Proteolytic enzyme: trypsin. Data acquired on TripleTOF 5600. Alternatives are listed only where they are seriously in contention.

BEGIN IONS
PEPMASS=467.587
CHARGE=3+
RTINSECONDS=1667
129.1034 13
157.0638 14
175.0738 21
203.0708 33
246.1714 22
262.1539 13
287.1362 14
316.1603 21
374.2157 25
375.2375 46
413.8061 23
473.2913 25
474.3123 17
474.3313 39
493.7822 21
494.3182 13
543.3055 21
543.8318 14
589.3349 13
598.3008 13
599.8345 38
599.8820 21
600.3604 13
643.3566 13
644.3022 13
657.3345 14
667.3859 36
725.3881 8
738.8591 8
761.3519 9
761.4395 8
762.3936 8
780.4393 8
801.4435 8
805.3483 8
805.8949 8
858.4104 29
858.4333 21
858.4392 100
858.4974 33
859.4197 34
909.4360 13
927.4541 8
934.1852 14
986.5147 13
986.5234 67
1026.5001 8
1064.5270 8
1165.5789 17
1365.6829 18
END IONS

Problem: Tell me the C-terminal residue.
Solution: Residue: arginine (R).

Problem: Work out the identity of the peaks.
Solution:
| m/z | ion |
|---|---|
| 262.15 | y2 |
| 375.24 | y3 |
| 474.31 | y4 |
| 589.33 | y5 |
| 761.35 | y7 |
| 858.43 | y8 |
| 986.52 | y9 |
| 493.78 | y9^2 |
| 599.83 | y11^2 |
| 657.33 | y12^2 |
| 203.07 | b2 |
| 316.16 | b3 |
| 543.31 | b5 |
| 927.45 | b9 |
| 1026.50 | b10 |
| 909.44 | b9-H2O |
| 175.07 | a2 |

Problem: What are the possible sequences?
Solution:
* SDLVKPGDDVLSR (firm, 99%)

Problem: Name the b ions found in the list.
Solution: b2, b3, b5, b9 and b10.

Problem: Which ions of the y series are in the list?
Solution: y2, y3, y4, y5, y7, y8, y9, y11 and y12.

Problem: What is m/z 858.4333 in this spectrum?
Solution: m/z: 858.4333 | Ion: y8 | Description: the last 8 residues (PGDDVLSR), charge 1+

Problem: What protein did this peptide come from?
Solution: Protein TolB (tolB_0, A0A3L6GC79, Zea mays), residues 363 to 375 (shared; other genes: 1).